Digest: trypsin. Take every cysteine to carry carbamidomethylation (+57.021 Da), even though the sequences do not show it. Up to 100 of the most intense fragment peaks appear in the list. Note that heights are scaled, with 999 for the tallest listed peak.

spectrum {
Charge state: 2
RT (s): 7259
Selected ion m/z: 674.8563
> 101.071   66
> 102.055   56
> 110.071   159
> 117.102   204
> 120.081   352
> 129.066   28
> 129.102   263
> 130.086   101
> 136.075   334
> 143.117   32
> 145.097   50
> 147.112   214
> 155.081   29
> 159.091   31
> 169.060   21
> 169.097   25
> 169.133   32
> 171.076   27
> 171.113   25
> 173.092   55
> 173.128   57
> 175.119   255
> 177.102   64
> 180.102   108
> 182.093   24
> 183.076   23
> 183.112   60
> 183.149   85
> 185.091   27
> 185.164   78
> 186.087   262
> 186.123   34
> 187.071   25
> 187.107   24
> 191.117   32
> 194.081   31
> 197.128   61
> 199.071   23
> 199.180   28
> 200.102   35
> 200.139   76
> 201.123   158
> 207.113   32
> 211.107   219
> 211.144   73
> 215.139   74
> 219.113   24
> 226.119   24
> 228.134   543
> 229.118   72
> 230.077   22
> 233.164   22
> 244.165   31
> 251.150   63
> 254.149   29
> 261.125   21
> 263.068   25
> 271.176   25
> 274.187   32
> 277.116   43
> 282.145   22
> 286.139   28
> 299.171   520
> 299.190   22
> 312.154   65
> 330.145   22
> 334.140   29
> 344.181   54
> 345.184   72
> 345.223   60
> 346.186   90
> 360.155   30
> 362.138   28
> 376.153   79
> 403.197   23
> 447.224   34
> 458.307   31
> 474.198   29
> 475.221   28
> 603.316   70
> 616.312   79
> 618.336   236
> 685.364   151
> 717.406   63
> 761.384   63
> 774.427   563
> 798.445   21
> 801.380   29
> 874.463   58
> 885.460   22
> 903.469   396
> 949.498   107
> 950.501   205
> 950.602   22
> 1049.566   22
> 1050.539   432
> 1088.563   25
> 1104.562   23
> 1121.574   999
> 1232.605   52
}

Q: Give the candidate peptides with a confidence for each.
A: VQAFEGVCIAVR (prob. 99%)

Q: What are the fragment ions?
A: 1121.574: y10, 774.427: y7, 228.134: b2, 299.171: b3, 1050.539: y9, 903.469: y8, 120.081: immonium F, 175.119: y1, 618.336: y5, 211.107: b2-NH3, 616.312: y11-H2O 2+, 200.139: a2, 101.071: immonium Q, 717.406: y6, 345.223: y3, 102.055: immonium E, 1232.605: y11-NH3, 277.116: int(FE), 200.102: int(QA), 143.117: int(AV-CO), 191.117: int(AF-CO), 274.187: y2, 458.307: y4, 334.140: int(FEG), 286.139: int(EGV), 271.176: a3, 171.113: int(AV), 187.071: int(EG), 219.113: int(AF), 885.460: y8-H2O, 282.145: b3-NH3, 169.060: int(EG-H2O)

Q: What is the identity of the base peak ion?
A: The signal at m/z 1121.574 corresponds to y10, namely the last 10 residues (AFEGVCIAVR), charge 1+.

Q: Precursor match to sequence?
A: theoretical_mz=674.8557; error=+0.8 ppm.